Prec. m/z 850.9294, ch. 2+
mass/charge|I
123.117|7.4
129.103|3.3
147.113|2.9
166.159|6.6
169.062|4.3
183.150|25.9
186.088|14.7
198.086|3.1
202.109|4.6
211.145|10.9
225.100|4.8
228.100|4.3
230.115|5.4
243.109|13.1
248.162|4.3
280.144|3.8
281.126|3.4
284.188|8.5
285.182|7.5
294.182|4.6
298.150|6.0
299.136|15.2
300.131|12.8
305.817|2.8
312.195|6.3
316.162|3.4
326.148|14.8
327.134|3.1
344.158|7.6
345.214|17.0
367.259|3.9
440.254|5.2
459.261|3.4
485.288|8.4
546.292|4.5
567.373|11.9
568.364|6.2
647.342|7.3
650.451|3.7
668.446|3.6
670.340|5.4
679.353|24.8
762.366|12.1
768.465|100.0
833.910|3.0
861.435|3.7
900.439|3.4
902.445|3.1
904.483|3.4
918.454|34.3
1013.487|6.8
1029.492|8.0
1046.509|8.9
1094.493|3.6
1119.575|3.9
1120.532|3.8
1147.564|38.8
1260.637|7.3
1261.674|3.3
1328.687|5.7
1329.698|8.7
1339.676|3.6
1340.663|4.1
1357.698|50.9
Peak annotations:
147.11	y1 +K
248.16	y2 +T
345.21	y3 +P
459.26	y4 +N
546.29	y5 +S
647.34	y6 +T
762.37	y7 +D
861.44	y8 +V
918.45	y9 +G
1046.51	y10 +Q
1147.56	y11 +T
1260.64	y12 +I
1357.70	y13 +P
679.35	y13++
186.09	b2 +AN
243.11	b3 +G
344.16	b4 +T
129.10	y1-H2O
900.44	y9-H2O
1029.49	y10-NH3
1339.68	y13-H2O
1340.66	y13-NH3
670.34	y13-H2O++
169.06	b2-NH3
225.10	b3-H2O
326.15	b4-H2O
327.13	b4-NH3
316.16	a4
183.15	PI-CO internal
211.15	PI internal
230.12	TQ internal
281.13	SNP-H2O internal
294.18	TPI-H2O internal
299.14	SNP internal
312.20	TPI internal
440.25	PITQ internal
Best match: ANGTPITQGVDTSNPTK
Assignment confidence: very strong
Molecular formula: C70H117N21O28
Precursor mass error: +3.9 ppm
Explained intensity: 61%
Cleavages seen: 15 of 16
Measured neutral mass: 1699.844 Da

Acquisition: The sample analysed here came from Homo sapiens. Experimental condition: strain: HEK293T; material: cell lysate; genotype: overexpression of Flag-GPX4; extract: anti-Flag immunoprecipitation. Protein cleavage by trypsin. Note that the data were acquired on LTQ Orbitrap with HCD fragmentation.